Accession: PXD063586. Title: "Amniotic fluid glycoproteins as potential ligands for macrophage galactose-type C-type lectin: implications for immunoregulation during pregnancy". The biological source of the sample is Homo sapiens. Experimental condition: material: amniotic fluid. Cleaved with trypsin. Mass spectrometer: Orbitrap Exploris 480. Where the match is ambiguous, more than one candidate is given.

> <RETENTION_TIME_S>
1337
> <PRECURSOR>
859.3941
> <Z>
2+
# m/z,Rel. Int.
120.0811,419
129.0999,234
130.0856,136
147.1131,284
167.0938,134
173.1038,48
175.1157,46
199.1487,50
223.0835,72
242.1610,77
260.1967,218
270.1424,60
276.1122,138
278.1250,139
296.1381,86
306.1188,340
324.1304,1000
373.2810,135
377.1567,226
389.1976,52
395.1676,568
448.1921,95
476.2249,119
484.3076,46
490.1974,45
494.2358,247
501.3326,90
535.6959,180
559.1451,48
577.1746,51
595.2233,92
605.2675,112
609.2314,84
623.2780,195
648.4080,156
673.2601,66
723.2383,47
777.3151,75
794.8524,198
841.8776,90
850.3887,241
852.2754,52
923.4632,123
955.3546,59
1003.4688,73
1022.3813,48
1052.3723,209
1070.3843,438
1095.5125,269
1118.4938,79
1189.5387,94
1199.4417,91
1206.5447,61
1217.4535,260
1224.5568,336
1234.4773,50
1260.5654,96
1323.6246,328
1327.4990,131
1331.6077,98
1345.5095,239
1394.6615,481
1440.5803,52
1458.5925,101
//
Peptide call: EH(cam)AVEGDC(cam)DFQLLK (confidence 55%); or E(cam)HAVEGDC(cam)DFQLLK (confidence 15%); or (cam)-EHAVEGDC(cam)DFQLLK (confidence 5%); or anything else (confidence 25%)
The doubt is over which residue is modified.
Neutral mass: 1716.774 Da
Fragment assignments for the first candidate: [(147.11, "y1+"), (260.20, "y2+"), (373.28, "y3+"), (648.41, "y5+"), (923.46, "y7+"), (1095.51, "y9+"), (1224.56, "y10+"), (1323.62, "y11+"), (1394.66, "y12+"), (324.13, "b2+"), (395.17, "b3+"), (494.24, "b4+"), (623.28, "b5+"), (955.35, "b8+"), (1070.38, "b9+"), (535.70, "b9++"), (1217.45, "b10+"), (609.23, "b10++"), (1345.51, "b11+"), (673.26, "b11++"), (1458.59, "b12+"), (130.09, "y1-NH3+"), (484.31, "y4-NH3+"), (1206.54, "y10-H2O+"), (306.12, "b2-H2O+"), (377.16, "b3-H2O+"), (476.22, "b4-H2O+"), (605.27, "b5-H2O+"), (777.32, "b7-H2O+"), (1052.37, "b9-H2O+"), (1199.44, "b10-H2O+"), (1327.50, "b11-H2O+"), (1440.58, "b12-H2O+"), (296.14, "a2+"), (850.39, "precursor-H2O++"), (120.08, "Imm-F")]